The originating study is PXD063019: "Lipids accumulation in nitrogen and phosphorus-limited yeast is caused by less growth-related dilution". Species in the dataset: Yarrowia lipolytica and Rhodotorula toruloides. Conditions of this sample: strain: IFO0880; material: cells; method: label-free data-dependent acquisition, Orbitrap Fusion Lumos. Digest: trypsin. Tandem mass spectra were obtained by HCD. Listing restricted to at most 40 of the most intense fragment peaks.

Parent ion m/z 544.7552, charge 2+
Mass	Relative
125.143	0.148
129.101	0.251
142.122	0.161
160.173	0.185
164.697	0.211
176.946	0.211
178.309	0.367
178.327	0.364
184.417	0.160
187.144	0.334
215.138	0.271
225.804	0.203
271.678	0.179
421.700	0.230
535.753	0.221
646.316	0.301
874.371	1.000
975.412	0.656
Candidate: LTC(nem)NQQEK [good]
Modifications: N-ethylmaleimide on C3 | Elemental formula: C44H73N13O17S | Mass error: -0.9 ppm | Cleavages seen: 3 of 7
Fragment annotation:
129.101 y1-H2O
187.144 a2
215.138 b2
535.753 p-H2O(2+)
646.316 y5
874.371 y6
975.412 y7